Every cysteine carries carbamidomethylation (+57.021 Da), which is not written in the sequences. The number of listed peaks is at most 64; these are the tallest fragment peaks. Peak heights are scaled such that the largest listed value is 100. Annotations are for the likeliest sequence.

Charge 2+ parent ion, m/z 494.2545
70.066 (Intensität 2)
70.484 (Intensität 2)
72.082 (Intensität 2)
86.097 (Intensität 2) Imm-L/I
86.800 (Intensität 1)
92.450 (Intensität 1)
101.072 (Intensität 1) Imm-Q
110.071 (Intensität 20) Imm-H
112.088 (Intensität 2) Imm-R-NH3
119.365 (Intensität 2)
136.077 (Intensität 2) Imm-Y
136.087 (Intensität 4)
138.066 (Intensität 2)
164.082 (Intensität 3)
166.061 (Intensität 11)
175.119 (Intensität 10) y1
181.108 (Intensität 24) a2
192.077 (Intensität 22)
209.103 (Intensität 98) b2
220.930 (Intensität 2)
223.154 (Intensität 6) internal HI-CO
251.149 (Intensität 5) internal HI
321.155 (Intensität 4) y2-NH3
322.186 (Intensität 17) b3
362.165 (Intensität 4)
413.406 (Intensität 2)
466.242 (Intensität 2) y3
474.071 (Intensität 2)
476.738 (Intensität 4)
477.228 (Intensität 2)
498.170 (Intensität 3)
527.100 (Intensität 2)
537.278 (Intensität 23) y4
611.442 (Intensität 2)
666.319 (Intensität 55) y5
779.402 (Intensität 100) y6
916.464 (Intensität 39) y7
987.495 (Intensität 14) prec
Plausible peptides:
1) AHIEAQYR (99%)
Molecular formula: C43H66N14O13; Precursor mass error: +1.1 ppm; Matched intensity: 85%; Bonds covered: 6 of 7; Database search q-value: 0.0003; Protein's organism: Pseudomonas aeruginosa; Neutral mass: 986.494 Da

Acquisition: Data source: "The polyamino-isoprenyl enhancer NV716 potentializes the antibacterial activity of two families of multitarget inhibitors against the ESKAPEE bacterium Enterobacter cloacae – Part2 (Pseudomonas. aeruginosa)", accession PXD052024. Taxonomy: Pseudomonas aeruginosa BWHPSA046. Experimental condition: strain: PAO1; material: total cell lysate; extract: streptavidin enrichment of desthiobiotin-clicked proteins. Proteins were cut into peptides with trypsin. The mass spectrometer was Q Exactive Plus. Multiply charged fragments may be listed at their singly charged m/z, since the data were charge-deconvoluted.